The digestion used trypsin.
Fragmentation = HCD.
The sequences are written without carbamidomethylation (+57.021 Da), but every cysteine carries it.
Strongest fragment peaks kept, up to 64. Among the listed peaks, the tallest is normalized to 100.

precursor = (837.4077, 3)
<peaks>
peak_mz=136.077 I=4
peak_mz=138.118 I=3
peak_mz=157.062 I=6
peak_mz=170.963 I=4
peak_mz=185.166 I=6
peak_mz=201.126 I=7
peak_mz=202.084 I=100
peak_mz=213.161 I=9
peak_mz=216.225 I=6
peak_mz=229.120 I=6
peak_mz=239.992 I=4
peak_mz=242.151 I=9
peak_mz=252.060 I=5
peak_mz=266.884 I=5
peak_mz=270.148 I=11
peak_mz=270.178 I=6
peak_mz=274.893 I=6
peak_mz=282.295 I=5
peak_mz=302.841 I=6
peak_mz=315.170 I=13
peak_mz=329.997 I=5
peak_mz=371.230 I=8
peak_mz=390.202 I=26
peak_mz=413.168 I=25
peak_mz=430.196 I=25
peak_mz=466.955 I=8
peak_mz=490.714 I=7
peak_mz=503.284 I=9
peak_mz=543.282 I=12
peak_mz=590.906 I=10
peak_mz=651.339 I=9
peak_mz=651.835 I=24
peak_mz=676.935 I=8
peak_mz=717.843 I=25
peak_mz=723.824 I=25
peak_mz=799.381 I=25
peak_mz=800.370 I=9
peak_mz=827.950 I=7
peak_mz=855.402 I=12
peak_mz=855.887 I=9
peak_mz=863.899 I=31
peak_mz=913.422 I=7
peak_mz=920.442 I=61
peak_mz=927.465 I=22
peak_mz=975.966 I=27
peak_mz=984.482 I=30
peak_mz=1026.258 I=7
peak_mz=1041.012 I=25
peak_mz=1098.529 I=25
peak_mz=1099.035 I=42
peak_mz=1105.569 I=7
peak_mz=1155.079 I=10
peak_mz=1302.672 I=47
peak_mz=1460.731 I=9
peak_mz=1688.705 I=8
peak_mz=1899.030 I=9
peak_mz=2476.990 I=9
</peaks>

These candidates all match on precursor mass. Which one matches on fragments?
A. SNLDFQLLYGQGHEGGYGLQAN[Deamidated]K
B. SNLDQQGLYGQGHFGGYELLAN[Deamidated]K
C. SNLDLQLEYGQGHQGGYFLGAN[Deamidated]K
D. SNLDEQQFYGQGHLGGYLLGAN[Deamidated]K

It is C, SNLDLQLEYGQGHQGGYFLGAN[Deamidated]K.

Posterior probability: 0.99
Peak identities: {"202.084": "b2", "920.442": "y17^2+", "1099.035": "y20^2+ 13C", "863.899": "y16^2+", "984.482": "y18^2+", "975.966": "y18-NH3^2+", "390.202": "y4", "430.196": "b4", "799.381": "y15^2+", "717.843": "y14^2+", "1041.012": "y19^2+", "413.168": "b4-NH3", "1098.529": "y20^2+", "927.465": "y9", "315.170": "b3", "543.282": "b5", "1155.079": "y21^2+", "242.151": "int(LQ)", "503.284": "y5", "201.126": "int(LD-CO)", "229.120": "int(LD)", "136.077": "imm(Y)"}